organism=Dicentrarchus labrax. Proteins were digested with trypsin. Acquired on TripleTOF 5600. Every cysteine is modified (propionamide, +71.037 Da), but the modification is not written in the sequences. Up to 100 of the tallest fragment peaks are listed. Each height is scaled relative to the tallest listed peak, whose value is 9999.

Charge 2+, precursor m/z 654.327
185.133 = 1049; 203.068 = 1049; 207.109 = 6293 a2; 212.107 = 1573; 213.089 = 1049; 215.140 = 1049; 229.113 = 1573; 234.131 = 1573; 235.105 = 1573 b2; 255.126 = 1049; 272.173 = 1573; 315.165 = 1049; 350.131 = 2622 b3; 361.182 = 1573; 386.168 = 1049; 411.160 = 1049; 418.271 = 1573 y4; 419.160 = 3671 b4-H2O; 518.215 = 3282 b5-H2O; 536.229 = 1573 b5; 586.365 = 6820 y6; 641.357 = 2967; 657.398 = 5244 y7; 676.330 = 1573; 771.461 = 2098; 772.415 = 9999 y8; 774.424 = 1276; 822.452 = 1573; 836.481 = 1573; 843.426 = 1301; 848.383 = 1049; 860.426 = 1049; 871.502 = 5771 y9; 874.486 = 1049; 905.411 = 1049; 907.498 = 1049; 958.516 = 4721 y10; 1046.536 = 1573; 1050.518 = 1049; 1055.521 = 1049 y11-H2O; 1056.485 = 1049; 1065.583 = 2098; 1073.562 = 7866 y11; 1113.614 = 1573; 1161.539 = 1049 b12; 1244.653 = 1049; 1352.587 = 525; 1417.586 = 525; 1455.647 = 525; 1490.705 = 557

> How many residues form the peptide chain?
Number of residues: 13.

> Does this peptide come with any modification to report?
No modifications to list.

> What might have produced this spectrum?
SFDSVDAPASALK (confident, 99%)

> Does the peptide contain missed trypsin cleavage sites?
It has none.